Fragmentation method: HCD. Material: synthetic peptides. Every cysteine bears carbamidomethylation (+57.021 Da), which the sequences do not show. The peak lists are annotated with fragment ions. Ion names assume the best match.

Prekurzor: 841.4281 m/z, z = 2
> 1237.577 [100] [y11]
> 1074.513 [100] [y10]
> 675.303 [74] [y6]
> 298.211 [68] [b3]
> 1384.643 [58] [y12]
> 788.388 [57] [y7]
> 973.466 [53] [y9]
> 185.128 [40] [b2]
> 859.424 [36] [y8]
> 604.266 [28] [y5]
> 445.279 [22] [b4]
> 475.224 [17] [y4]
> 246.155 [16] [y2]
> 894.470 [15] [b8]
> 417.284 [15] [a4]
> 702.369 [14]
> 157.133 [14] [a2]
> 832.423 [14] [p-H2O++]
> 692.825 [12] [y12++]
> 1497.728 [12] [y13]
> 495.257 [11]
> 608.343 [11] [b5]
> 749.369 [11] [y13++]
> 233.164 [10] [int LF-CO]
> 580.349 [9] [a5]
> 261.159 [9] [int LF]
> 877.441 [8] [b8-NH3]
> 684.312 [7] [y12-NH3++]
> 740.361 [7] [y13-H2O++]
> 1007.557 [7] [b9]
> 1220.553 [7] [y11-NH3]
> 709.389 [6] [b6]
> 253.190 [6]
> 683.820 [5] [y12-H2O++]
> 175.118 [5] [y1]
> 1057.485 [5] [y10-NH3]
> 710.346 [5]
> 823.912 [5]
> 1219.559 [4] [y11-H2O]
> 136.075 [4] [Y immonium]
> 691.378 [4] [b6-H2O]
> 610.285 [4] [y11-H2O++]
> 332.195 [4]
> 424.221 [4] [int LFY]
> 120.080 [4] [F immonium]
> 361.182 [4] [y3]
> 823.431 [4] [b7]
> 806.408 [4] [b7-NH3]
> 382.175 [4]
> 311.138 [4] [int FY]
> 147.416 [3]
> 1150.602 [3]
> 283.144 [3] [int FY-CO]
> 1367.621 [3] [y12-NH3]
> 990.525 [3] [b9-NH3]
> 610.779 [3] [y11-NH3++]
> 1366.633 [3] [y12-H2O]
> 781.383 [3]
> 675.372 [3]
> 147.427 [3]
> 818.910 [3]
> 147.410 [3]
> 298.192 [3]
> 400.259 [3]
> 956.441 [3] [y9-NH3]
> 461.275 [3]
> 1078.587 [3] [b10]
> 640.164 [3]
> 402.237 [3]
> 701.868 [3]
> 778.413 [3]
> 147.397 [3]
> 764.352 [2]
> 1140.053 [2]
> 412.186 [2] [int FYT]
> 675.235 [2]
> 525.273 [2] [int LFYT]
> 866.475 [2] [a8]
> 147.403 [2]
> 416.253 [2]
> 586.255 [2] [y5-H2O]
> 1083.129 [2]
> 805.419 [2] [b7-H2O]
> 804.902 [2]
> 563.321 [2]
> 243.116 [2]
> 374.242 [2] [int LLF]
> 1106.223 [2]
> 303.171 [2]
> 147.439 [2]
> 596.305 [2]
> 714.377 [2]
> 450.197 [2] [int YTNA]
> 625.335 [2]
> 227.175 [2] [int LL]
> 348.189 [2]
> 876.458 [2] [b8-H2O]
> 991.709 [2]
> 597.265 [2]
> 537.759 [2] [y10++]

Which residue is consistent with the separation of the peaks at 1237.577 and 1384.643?
Here the gap is 147.066, a match for phenylalanine (F) with its residue mass of 147.068.

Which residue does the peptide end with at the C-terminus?
Arginine, symbol R.

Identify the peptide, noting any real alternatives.
ALLFYTNALAENDAR
ID confidence: near certain